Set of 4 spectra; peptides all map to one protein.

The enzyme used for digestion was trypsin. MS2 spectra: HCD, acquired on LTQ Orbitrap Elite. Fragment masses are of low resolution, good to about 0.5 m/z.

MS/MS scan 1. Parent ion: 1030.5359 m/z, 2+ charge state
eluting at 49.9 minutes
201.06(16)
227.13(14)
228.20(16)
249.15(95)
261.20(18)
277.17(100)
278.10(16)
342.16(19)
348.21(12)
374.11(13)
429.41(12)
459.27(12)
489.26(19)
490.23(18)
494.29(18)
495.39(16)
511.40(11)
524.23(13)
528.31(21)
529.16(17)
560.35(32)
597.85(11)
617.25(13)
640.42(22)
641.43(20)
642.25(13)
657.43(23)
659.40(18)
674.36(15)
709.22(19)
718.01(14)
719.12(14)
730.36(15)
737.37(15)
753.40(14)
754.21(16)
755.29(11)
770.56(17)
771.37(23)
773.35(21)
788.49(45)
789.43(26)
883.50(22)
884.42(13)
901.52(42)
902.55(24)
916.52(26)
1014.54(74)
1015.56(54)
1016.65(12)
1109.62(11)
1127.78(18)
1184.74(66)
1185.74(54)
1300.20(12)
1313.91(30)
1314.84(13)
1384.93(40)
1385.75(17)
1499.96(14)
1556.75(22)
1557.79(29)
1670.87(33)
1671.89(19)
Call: YLLNGDAEGIILNNADINK
ID confidence: very strong, 99%
Fragment annotation: 277.17 = b(2), 249.15 = a(2), 1014.54 = y(9), 1184.74 = y(11), 1185.74 = y(11) isotope, 1015.56 = y(9) isotope, 788.49 = y(7), 901.52 = y(8), 1384.93 = y(13), 1670.87 = y(16), 560.35 = y(5), 1313.91 = y(12), 789.43 = y(7) isotope, 916.52 = b(9)-NH3, 902.55 = y(8) isotope, 771.37 = y(7)-NH3, 657.43 = y(12)^2+ or y(6)-NH3, 1556.75 = y(15), 883.50 = y(8)-H2O or y(17)-H2O^2+, 489.26 = y(4), 1671.89 = y(16) isotope, 1127.78 = y(10), 261.20 = y(2), 659.40 = b(6)-NH3, 1385.75 = y(13) isotope, 730.36 = b(7)-NH3, 674.36 = y(6), 1499.96 = y(14), 1314.84 = y(12) isotope

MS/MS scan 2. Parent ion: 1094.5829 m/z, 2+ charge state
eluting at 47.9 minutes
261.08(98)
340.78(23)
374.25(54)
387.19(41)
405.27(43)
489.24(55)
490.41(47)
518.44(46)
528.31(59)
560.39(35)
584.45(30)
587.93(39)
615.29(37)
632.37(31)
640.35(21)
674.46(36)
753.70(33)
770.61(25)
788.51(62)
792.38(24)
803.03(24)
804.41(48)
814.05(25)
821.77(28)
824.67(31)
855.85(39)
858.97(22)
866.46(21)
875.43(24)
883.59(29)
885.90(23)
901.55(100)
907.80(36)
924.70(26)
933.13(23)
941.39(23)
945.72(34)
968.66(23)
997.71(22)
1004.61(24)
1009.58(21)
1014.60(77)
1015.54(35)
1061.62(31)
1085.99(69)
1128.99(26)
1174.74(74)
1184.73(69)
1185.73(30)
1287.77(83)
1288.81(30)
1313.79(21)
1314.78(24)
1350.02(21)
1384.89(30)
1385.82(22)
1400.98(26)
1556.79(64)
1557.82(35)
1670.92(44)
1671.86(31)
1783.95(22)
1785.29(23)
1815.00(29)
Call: KYLLNGDAEGIILNNADINK
ID confidence: very strong, 99%
Fragment annotation: 901.55 = y(8), 261.08 = y(2), 1287.77 = b(12), 1014.60 = y(9), 1174.74 = b(11), 1184.73 = y(11), 1085.99 = p-H2O^2+, 1556.79 = y(15), 788.51 = y(7), 489.24 = y(4), 374.25 = y(3), 804.41 = b(7), 518.44 = b(4), 1670.92 = y(16), 405.27 = b(3), 387.19 = b(3)-H2O, 587.93 = b(11)^2+, 674.46 = y(6), 1015.54 = y(9) isotope, 1557.82 = y(15) isotope, 560.39 = y(5), 1671.86 = y(16) isotope, 632.37 = b(5), 1061.62 = b(10), 1288.81 = b(12) isotope, 1185.73 = y(11) isotope, 1384.89 = y(13), 1815.00 = b(17), 883.59 = y(8)-H2O or y(17)-H2O^2+, 1400.98 = b(13), 875.43 = b(8), 1004.61 = b(9), 997.71 = y(9)-NH3, 1783.95 = y(17), 1385.82 = y(13) isotope, 1313.79 = y(12)

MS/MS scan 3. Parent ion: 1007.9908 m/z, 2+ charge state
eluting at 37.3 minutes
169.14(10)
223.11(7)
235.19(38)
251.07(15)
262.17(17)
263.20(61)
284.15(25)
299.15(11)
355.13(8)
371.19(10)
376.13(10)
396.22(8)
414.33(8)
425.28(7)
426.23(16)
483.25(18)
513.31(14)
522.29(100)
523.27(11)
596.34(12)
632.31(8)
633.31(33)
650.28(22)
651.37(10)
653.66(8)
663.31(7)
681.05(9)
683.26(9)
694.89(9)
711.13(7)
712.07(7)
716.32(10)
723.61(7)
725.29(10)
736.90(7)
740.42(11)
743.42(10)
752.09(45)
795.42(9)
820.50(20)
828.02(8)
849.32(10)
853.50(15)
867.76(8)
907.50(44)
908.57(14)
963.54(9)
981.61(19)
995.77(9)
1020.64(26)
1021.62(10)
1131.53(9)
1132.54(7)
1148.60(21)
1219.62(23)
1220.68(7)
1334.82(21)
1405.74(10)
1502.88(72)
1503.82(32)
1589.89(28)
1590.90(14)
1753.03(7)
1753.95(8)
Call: VYYSPADAQISGIQPYDK
ID confidence: very strong, 99%
Fragment annotation: 522.29 = y(4), 1502.88 = y(14), 263.20 = b(2), 752.09 = y(14)^2+, 907.50 = y(8), 235.19 = a(2), 633.31 = y(5)-NH3, 1503.82 = y(14) isotope, 1589.89 = y(15), 1020.64 = y(9), 1219.62 = y(11), 650.28 = y(5), 1334.82 = y(12), 1148.60 = y(10), 820.50 = y(7), 262.17 = y(2), 426.23 = b(3), 908.57 = y(8) isotope, 513.31 = b(4), 523.27 = y(4) isotope, 1021.62 = y(9) isotope, 849.32 = b(8)-H2O, 651.37 = y(5) isotope, 1405.74 = y(13), 795.42 = y(15)^2+, 1131.53 = y(10)-NH3, 632.31 = y(5)-H2O, 663.31 = b(6)-H2O, 425.28 = y(3), 1132.54 = y(10)-NH3 isotope, 1220.68 = y(11) isotope, 1753.03 = y(16)

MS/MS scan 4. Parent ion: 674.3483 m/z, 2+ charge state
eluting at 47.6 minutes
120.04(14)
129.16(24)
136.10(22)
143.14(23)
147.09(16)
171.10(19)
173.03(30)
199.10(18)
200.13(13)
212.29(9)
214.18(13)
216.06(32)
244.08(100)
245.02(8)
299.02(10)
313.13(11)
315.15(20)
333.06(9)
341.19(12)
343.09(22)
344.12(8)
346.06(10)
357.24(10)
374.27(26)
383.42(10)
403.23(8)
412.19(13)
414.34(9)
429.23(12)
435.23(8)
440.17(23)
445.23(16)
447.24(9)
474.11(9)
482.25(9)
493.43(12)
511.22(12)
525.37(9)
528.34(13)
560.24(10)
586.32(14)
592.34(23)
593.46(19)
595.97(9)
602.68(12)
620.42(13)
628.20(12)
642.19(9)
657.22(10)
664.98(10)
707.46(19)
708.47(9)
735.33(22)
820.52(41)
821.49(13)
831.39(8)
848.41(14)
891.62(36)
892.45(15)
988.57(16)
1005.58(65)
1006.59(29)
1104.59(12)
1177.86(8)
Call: DGAVNALDFANLK
ID confidence: very strong, 99%
Fragment annotation: 244.08 = b(3), 1005.58 = y(9), 820.52 = y(7), 891.62 = y(8), 216.06 = a(3), 173.03 = b(2), 1006.59 = y(9) isotope, 374.27 = y(3), 129.16 = y(1)-H2O, 592.34 = y(5), 440.17 = b(5)-NH3, 343.09 = b(4), 315.15 = a(4), 707.46 = y(6), 445.23 = y(4), 147.09 = y(1), 892.45 = y(8) isotope, 120.04 = immonium F, 821.49 = y(7) isotope, 528.34 = b(6), 1104.59 = y(10), 511.22 = b(6)-NH3, 429.23 = a(5), 357.24 = y(3)-NH3, 708.47 = y(6) isotope

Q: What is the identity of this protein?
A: Glucanase (Ccel_1249, B8I0N0, Ruminiclostridium cellulolyticum).

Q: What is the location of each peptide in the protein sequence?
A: VYYSPADAQISGIQPYDK (535-552), KYLLNGDAEGIILNNADINK (648-667), YLLNGDAEGIILNNADINK (649-667), DGAVNALDFANLK (668-680).

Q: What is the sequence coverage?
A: 7%, that is 51 of 686 residues.